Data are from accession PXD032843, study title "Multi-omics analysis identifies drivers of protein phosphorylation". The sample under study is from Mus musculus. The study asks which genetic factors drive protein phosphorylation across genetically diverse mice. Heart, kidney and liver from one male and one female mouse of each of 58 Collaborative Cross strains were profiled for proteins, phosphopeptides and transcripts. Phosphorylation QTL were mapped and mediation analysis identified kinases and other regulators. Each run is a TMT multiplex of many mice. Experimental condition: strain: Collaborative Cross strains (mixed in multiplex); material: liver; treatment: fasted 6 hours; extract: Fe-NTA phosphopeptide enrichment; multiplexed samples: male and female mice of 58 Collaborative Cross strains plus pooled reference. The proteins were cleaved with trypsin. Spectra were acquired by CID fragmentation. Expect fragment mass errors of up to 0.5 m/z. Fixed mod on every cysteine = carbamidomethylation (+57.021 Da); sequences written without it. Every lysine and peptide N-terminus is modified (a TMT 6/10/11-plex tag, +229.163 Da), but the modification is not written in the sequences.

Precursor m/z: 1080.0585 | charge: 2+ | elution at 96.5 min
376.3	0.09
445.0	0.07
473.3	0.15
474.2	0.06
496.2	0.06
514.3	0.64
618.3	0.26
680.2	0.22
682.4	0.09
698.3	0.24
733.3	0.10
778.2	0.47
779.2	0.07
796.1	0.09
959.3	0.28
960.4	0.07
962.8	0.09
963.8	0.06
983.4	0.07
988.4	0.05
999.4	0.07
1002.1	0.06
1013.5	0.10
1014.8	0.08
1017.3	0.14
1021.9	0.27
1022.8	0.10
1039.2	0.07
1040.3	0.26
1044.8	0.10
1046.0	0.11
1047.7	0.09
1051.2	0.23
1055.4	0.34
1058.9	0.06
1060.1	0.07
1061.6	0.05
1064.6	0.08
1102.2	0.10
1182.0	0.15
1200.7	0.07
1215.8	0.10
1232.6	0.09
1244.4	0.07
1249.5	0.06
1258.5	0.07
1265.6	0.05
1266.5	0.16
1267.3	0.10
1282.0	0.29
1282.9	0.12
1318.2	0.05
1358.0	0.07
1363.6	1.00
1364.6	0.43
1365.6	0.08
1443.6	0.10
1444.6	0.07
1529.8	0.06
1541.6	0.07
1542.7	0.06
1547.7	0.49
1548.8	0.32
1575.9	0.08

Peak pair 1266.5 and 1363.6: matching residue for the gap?
A residue mass of 97.1, that of proline (P), matches the observed gap of 97.1.

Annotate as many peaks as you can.
376.3 (y1) | 618.3 (y3) | 733.3 (y4) | 959.3 (y6) | 1266.5 (y9) | 1363.6 (y10) | 682.4 (y10(2+)) | 1547.7 (y12) | 445.0 (b2) | 796.1 (b5) | 1541.6 (b12) | 1055.4 (y7-17) | 1249.5 (y9-17) | 1529.8 (y12-18) | 514.3 (b3-98) | 698.3 (b5-98) | 778.2 (b5-18) | 1443.6 (b12-98) | 960.4 (y6 M+1) | 1364.6 (y10 M+1) | 1444.6 (b12-98 M+1) | 1542.7 (b12 M+1) | 1548.8 (y12 M+1)

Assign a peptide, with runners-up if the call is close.
SQS[+79.9663]PSPPPLPEDLEK
Match probability: 0.85
Competing matches: S[+79.9663]QSPSPPPLPEDLEK 0.05; SQSPS[+79.9663]PPPLPEDLEK 0.05